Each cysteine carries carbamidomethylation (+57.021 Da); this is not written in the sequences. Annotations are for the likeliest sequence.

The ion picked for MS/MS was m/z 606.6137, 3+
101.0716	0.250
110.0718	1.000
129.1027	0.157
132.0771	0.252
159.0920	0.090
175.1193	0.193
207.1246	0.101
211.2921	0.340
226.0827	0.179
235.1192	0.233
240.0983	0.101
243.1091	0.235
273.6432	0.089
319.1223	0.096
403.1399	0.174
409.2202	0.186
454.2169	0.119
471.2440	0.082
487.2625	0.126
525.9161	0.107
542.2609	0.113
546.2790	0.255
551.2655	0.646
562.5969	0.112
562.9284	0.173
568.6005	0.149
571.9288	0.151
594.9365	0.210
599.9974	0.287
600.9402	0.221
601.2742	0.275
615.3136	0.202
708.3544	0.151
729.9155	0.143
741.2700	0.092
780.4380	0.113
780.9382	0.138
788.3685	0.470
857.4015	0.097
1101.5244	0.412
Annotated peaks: y1 175.1193; y3 409.2202; y4 546.2790; y4^2+ 273.6432; y7 857.4015; y9 1101.5244; y9^2+ 551.2655; y10^2+ 615.3136; y11^2+ 708.3544; y12^2+ 788.3685; y12^3+ 525.9161; y13^3+ 568.6005; b2 243.1091; b3 403.1399; y9-H2O^2+ 542.2609; b2-NH3 226.0827; prec-NH3^3+ 600.9402; Q immonium 101.0716; H immonium 110.0718; W immonium 159.0920; prec-NH3^3+ iso1 601.2742
Match: NQCWKPFSSHHSFR - 0.99
Modified residues: only the fixed ones
Formula: C81H112N26O21S
Calculated monoisotopic mass: 1816.8216 Da
Error: -1.3 ppm
Bonds covered: 9 of 13
Protein match: Zinc finger protein 136 (ZNF136, P52737)
Location: 143-156
Neutral mass: 1816.819 Da
Order not shown by the fragments: P6-F7, S8-H10, S12-F13

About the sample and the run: Organism of origin: Homo sapiens. Recorded for this sample: strain: U2OS; material: cells; method: Q Exactive HF; fraction: F6. The enzyme used for digestion was trypsin. Fragmented using HCD.